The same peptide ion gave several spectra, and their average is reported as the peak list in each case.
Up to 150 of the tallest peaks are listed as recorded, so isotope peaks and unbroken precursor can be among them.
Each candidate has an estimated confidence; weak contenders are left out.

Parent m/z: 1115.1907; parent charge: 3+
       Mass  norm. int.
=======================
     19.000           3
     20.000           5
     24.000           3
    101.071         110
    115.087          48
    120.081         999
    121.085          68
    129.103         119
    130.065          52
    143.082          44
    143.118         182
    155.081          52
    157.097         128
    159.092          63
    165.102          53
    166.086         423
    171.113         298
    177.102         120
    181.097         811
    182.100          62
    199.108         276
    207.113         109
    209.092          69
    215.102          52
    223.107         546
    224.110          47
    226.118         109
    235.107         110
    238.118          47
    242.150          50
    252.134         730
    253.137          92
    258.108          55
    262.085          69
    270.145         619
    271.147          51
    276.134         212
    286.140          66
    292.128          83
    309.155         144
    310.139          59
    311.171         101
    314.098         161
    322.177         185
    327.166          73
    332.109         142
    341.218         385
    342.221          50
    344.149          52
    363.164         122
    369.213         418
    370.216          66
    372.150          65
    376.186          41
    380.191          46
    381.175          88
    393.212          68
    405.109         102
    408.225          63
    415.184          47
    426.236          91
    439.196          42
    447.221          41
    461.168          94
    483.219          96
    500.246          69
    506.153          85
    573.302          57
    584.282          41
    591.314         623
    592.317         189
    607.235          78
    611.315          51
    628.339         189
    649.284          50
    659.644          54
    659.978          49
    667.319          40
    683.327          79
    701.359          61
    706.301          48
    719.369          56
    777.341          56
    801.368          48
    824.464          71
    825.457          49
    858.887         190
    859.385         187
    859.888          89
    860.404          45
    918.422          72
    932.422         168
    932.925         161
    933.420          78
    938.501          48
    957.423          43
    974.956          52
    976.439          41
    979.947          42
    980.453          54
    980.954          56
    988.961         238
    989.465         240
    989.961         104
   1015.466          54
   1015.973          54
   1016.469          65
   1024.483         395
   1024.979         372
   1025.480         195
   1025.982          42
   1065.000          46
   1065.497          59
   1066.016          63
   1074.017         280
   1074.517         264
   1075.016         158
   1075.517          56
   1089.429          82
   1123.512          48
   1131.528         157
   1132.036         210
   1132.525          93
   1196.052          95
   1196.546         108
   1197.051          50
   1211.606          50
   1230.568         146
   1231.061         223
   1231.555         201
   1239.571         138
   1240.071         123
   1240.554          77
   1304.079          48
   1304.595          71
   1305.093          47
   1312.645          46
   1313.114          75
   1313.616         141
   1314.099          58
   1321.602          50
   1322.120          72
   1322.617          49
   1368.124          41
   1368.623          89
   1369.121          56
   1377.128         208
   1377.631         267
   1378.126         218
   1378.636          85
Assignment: AADNKKPVNSWTC(+57.02)EDFLAVDESFQPTAVGF
Reliability: 99%
Other contenders: none close
Explained intensity: 88%
Species: Escherichia coli
Order taken from the database: P7-V8, S10-W11, T12-E14, P25-T26
Annotation: y1 = 166.086; y2 = 223.107; y3 = 322.177; y4 = 393.212; y6 = 591.314; y7 = 719.369; b2 = 143.082; b3 = 258.108; b4 = 372.150; b5 = 500.246; b6 = 628.339; b8 = 824.464; b9 = 938.501; b11 = 1211.606; b14^2+ = 801.368; b15^2+ = 858.887; b16^2+ = 932.422; b17^2+ = 988.961; b18^2+ = 1024.483; b19^2+ = 1074.017; b20^2+ = 1131.528; b21^2+ = 1196.052; b22^2+ = 1239.571; b23^2+ = 1313.114; b24^2+ = 1377.128; y6-H2O = 573.302; y7-H2O = 701.359; b5-NH3 = 483.219; b6-NH3 = 611.315; b17-H2O^2+ = 979.947; b18-H2O^2+ = 1015.466; b19-H2O^2+ = 1065.000; b22-H2O^2+ = 1230.568; b23-H2O^2+ = 1304.079; b24-H2O^2+ = 1368.124; b24-NH3^2+ = 1368.623; a2 = 115.087; VG-CO internal = 129.103; AV-CO internal = 143.118; VG internal = 157.097; AV internal = 171.113; PT-H2O internal = 181.097; PT internal = 199.108; SF-CO internal = 207.113; VD internal = 215.102; QP internal = 226.118; SF internal = 235.107; PTA-H2O internal = 252.134; TC(+57.02) internal = 262.085; PTA internal = 270.145; FQ internal = 276.134; AVD internal = 286.140; QPT-H2O internal = 309.155; PVN internal = 311.171; DES-H2O internal = 314.098; QPT internal = 327.166; DES internal = 332.109; VDE internal = 344.149; SFQ internal = 363.164; PTAV internal = 369.213; DFL internal = 376.186; C(+57.02)ED internal = 405.109; AVDE internal = 415.184; PTAVG internal = 426.236; DFLA internal = 447.221; TC(+57.02)ED internal = 506.153; PVNSW internal = 584.282; imm. Q = 101.071; imm. F = 120.081; imm. W = 159.092; imm. F iso1 = 121.085; PT-H2O internal iso1 = 182.100; y2 iso1 = 224.110; PTA-H2O internal iso1 = 253.137; PTA internal iso1 = 271.147; PTAV internal iso1 = 370.216; y6 iso1 = 592.317; b8 iso1 = 825.457; b15^2+ iso1 = 859.385; b15^2+ iso2 = 859.888; b15^2+ iso3 = 860.404; b16^2+ iso1 = 932.925; b16^2+ iso2 = 933.420; b17-H2O^2+ iso1 = 980.453; b17-H2O^2+ iso2 = 980.954; b17^2+ iso1 = 989.465; b17^2+ iso2 = 989.961; b18-H2O^2+ iso1 = 1015.973; b18-H2O^2+ iso2 = 1016.469; b18^2+ iso1 = 1024.979; b18^2+ iso2 = 1025.480; b18^2+ iso3 = 1025.982; b19-H2O^2+ iso1 = 1065.497; b19-H2O^2+ iso2 = 1066.016; b19^2+ iso1 = 1074.517; b19^2+ iso2 = 1075.016; b19^2+ iso3 = 1075.517; b20^2+ iso1 = 1132.036; b20^2+ iso2 = 1132.525; b21^2+ iso1 = 1196.546; b21^2+ iso2 = 1197.051; b22-H2O^2+ iso1 = 1231.061; b22-H2O^2+ iso2 = 1231.555; b22^2+ iso1 = 1240.071; b22^2+ iso2 = 1240.554; b23-H2O^2+ iso1 = 1304.595; b23-H2O^2+ iso2 = 1305.093; b23^2+ iso1 = 1313.616; b23^2+ iso2 = 1314.099; b24-NH3^2+ iso1 = 1369.121; b24^2+ iso1 = 1377.631; b24^2+ iso2 = 1378.126; b24^2+ iso3 = 1378.636

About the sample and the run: This sample is of Escherichia coli origin. Which fragmentation method? HCD.